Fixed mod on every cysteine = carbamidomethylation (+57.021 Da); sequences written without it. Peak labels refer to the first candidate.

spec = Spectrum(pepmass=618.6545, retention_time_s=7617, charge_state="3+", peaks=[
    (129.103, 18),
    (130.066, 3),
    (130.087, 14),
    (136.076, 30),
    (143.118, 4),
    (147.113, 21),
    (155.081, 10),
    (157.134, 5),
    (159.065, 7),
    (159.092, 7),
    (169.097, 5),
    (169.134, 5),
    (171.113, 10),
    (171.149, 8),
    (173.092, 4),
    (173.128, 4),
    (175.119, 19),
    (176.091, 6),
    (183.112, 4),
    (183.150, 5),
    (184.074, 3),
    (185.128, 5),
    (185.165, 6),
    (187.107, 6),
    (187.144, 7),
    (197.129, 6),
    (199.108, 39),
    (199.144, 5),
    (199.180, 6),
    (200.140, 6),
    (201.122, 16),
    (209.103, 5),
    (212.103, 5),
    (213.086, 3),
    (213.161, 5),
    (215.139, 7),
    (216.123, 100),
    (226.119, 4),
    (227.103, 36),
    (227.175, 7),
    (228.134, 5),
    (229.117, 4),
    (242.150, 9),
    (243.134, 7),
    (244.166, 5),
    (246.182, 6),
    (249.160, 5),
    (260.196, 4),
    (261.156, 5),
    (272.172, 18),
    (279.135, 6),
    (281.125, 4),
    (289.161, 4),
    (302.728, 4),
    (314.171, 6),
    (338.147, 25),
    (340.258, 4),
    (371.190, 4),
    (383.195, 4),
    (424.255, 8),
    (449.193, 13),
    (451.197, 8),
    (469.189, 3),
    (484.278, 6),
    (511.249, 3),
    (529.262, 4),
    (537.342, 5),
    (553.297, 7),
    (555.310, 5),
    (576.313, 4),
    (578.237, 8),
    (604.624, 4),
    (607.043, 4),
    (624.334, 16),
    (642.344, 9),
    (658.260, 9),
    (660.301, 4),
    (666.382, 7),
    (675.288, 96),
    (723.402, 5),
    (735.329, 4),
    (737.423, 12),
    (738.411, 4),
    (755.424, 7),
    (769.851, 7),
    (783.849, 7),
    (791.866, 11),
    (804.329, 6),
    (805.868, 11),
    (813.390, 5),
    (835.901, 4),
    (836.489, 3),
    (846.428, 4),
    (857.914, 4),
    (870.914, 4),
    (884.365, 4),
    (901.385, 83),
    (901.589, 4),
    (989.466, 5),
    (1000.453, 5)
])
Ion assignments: y1 +R at 175.119, y2 +N at 289.161, y3 +C at 449.193, y4 +E at 578.237, y5 +P at 675.288, y5++ at 338.147, y6 +E at 804.329, y7 +P at 901.385, y7++ at 451.197, y8 +V at 1000.453, b2 +LG at 171.113, b3 +A at 242.150, b5 +LE at 484.278, b6 +A at 555.310, b7 +S at 642.344, b8 +I at 755.424, y5-NH3 at 658.260, y7-NH3 at 884.365, b7-H2O at 624.334, b8-H2O at 737.423, b9-H2O at 836.489, a2 at 143.118, ALE internal at 314.171
Sequence: LGALEASIVVPEPECNR - 0.99
Mods: only the fixed ones | Calculated monoisotopic mass: 1852.9353 Da | Explained intensity: 36% | From protein: Protein F37C4.5 (F37C4.5, O44400) | Organism: Caenorhabditis elegans | Measured neutral mass: 1852.942 Da

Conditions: Species in the dataset: Caenorhabditis elegans and Homo sapiens. Enzyme used for proteolysis: trypsin. Spectra from Q Exactive HF, fragmentation method HCD.